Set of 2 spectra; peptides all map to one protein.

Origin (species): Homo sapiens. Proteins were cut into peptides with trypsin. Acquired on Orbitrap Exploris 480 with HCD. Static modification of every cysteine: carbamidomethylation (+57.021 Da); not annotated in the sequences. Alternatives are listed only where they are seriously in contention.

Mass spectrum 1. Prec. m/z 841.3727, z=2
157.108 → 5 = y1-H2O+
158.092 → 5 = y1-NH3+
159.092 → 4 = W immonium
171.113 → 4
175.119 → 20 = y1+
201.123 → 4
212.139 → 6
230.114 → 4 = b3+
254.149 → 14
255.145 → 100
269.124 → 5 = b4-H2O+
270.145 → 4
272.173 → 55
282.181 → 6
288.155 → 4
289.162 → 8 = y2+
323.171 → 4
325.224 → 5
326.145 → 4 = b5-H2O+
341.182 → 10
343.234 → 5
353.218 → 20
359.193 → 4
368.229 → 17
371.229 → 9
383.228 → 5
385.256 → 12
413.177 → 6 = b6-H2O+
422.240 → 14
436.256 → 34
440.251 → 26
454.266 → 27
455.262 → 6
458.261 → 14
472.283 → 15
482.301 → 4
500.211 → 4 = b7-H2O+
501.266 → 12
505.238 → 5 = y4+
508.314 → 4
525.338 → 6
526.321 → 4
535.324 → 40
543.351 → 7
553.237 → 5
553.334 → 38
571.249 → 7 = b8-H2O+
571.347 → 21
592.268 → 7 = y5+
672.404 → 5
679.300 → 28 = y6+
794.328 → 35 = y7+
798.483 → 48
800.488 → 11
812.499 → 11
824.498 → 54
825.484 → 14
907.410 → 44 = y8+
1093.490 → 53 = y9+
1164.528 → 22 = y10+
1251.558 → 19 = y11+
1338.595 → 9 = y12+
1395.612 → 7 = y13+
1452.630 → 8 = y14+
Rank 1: GATGGSSAWLDSSSENR (firm, 99%)

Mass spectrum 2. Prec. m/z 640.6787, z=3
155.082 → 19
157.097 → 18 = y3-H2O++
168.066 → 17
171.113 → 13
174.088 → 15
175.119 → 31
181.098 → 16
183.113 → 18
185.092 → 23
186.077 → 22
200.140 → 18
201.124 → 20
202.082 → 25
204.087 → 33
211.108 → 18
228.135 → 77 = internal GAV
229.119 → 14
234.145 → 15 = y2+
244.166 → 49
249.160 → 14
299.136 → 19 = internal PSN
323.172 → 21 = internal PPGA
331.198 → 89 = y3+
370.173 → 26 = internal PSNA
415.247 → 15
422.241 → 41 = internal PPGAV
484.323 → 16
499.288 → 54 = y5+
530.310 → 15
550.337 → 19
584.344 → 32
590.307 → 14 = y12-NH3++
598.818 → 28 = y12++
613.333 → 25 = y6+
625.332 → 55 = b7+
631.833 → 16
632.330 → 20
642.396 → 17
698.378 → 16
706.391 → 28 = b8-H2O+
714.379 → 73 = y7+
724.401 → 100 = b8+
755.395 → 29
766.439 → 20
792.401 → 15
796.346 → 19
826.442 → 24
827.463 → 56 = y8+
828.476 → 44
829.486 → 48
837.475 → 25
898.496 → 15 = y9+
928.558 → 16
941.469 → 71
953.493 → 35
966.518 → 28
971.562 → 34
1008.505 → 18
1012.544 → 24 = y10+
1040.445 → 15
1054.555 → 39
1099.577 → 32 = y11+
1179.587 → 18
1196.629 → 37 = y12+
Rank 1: SSKPPGAVPSNALTNPAPSK (firm, 99%)

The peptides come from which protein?
Mitochondrial antiviral-signaling protein (MAVS, Q7Z434).

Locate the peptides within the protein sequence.
SSKPPGAVPSNALTNPAPSK (329-348), GATGGSSAWLDSSSENR (396-412).

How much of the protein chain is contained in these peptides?
They account for 37 of the protein's 540 residues (7%).